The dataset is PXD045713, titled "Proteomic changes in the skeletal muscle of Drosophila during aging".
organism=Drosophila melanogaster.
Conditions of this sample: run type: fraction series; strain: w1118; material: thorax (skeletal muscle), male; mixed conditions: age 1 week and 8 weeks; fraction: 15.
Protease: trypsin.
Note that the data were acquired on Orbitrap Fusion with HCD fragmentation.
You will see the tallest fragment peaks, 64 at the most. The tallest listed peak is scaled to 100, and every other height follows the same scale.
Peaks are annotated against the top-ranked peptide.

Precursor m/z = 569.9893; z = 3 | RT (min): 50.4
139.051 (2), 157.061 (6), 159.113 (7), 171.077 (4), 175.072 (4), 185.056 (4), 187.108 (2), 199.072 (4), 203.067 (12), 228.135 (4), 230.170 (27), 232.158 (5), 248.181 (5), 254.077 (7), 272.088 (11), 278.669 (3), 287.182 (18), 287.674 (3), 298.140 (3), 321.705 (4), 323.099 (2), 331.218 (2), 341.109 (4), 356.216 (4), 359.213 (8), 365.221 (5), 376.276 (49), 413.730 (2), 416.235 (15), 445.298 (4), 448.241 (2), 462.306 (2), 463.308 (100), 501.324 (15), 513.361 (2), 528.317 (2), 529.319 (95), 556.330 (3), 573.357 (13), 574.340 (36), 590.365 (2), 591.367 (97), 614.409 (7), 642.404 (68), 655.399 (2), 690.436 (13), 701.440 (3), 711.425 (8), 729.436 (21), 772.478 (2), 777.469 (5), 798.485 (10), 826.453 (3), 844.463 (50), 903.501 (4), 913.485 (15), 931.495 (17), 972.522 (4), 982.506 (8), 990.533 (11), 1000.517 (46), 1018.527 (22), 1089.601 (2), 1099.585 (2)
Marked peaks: 376.28 = y1 +K(tmt); 463.31 = y2 +S; 232.16 = y2²⁺; 591.37 = y3 +Q; 690.44 = y4 +V; 777.47 = y5 +S; 359.21 = b1 +(tmt)-E; 416.24 = b2 +G; 529.32 = b3 +L; 642.40 = b4 +L; 729.44 = b5 +S; 844.46 = b6 +D; 931.50 = b7 +S; 1018.53 = b8 +S; 445.30 = y2-H2O; 573.36 = y3-H2O; 574.34 = y3-NH3; 287.18 = y3-H2O²⁺; 287.67 = y3-NH3²⁺; 711.43 = b5-H2O; 826.45 = b6-H2O; 913.49 = b7-H2O; 1000.52 = b8-H2O; 1099.59 = b9-H2O; 331.22 = a1; 501.32 = a3; 614.41 = a4; 701.44 = a5; 903.50 = a7; 990.53 = a8; 157.06 = int SS-H2O; 159.11 = int SV-CO; 175.07 = int SS; 185.06 = int SD-H2O; 187.11 = int SV; 203.07 = int SD; 228.14 = int VQ; 230.17 = tag ion
Top candidate: (tmt)-EGLLSDSSVQSK(tmt) (0.99)
Modifications: a TMT 6/10/11-plex tag on the N-terminus and a TMT 6/10/11-plex tag on K12; Elemental formula: C67[13C]8H128N16[15N]2O26; Theoretical neutral mass: 1706.9456 Da; Precursor error: +0.3 ppm; Explained intensity: 89%; Bonds covered: 11 of 11; Measured neutral mass: 1706.946 Da; Order not shown by the fragments: none